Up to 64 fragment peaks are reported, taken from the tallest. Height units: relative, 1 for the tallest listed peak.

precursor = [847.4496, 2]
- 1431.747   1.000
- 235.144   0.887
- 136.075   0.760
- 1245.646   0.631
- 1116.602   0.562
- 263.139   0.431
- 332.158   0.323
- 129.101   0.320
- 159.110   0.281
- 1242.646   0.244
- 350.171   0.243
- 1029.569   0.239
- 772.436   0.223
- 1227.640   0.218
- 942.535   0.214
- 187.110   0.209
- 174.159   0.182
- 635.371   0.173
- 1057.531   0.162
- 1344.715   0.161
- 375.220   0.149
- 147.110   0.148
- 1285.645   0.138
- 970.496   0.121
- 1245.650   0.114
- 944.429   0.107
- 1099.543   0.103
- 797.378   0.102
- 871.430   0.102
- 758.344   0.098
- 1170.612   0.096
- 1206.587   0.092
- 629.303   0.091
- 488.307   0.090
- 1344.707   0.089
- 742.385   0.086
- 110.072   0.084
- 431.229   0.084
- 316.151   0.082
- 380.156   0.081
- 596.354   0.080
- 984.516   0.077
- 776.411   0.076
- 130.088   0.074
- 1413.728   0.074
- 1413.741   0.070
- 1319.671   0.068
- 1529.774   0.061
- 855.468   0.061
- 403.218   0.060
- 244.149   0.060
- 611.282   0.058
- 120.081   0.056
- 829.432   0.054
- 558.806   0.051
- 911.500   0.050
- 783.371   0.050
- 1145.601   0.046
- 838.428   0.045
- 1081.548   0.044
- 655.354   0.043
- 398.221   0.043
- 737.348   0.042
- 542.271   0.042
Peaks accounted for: 1431.747: y13+ | 235.144: a2+ | 136.075: immonium Y | 1245.646: y11+ | 1116.602: y10+ | 263.139: b2+ | 332.158: b3-H2O+ | 129.101: y1-H2O+ | 350.171: b3+ | 1029.569: y9+ | 772.436: y6+ | 1227.640: y11-H2O+ | 942.535: y8+ | 635.371: y5+ | 1344.715: y12+ | 375.220: y3+ | 147.110: y1+ | 1206.587: b11+ | 488.307: y4+ | 110.072: immonium H | 431.229: b4-H2O+ | 316.151: int SVE | 130.088: y1-NH3+ | 1413.741: y13-H2O+ | 1319.671: b12+ | 1529.774: b14-H2O+ | 120.081: immonium F | 558.806: y10++ | 838.428: precursor-H2O++ | 398.221: int LHF
First choice: YVSVESSGLHFILDK
Probability correct: 0.90
Modified residues: none; Elemental formula: C78H120N18O24; Precursor mass error: +7.3 ppm; Explained intensity: 70%; Bond coverage: 11 of 14; Observed mass: 1692.885 Da; Order taken from the database: Y1-V2, G8-L9, L13-D14

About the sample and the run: Enzymatic digestion was performed using trypsin.